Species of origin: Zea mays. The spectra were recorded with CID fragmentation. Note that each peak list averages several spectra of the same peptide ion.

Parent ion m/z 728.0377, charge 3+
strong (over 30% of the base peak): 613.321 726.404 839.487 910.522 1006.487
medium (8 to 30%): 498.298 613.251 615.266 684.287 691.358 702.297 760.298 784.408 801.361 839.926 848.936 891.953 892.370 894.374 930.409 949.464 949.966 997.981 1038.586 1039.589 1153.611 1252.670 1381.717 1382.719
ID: AVNDSQSVEVDQAILDTHIK, probability 0.99
Modifications: none
Formula: C92H152N26O35
Theoretical neutral mass: 2181.0913 Da
Peak assignments:
y4 498.298
y5 613.321
b6 615.266
b7-H2O 684.287
y12++ 691.358
b7 702.297
y6 726.404
y14++ 784.408
b8 801.361
y7 839.487
y15-NH3++ 839.926
y16++ 891.953
y8 910.522
b9 930.409
y17++ 949.464
y17++ 13C 949.966
y18-NH3++ 997.981
y18++ 1006.487
y9 1038.586
y9 13C 1039.589
y10 1153.611
y11 1252.670
y12 1381.717
y12 13C 1382.719